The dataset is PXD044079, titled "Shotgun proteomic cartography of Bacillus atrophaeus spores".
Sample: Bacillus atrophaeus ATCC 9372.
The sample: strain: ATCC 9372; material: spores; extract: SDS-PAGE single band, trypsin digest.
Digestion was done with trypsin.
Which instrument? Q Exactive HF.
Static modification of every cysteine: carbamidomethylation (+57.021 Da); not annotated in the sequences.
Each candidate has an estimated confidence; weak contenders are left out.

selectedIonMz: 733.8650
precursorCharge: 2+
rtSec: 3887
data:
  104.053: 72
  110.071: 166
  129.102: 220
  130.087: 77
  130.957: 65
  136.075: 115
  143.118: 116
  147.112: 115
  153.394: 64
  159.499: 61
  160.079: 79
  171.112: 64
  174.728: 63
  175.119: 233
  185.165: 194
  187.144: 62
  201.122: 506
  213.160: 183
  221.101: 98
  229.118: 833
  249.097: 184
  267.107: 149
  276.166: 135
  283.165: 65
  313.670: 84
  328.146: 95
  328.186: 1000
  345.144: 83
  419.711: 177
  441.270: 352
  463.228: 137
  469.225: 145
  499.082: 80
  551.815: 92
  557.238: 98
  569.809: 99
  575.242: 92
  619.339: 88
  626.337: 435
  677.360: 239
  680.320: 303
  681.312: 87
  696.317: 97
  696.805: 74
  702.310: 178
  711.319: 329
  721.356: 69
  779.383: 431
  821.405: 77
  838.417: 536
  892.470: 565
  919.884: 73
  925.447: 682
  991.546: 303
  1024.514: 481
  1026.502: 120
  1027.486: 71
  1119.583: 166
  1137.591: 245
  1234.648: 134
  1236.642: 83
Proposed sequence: MTDGAVLVTTSTDR [0.99]
Formula: C59H103N17O24S
Calculated monoisotopic mass: 1465.7083 Da
Cleavages seen: 7 of 13
Protein match: Pyruvate kinase (BATR1942_12375, A0ABM5M011)
Location: 504-517
Organism: Bacillus atrophaeus
Precursor neutral mass: 1465.715 Da
Order not fixed by the main ion series: M1-T2, G4-A5, T9-D13
Fragment annotation: imm M = 104.053 | y1 = 175.119 | b6-H2O = 557.238 | b6 = 575.242 | y6 = 680.320 | y7 = 779.383 | y8 = 892.470 | y9 = 991.546 | y11 = 1119.583 | y12 = 1234.648
Looks chimeric with: DIVIVSPDHGGVTR [z=2] - b2 = 229.118 | y2 = 276.166 | b3 = 328.186 | b4 = 441.270 | y6 = 626.337 | y8 = 838.417 | y9 = 925.447 | y10 = 1024.514 | y11 = 1137.591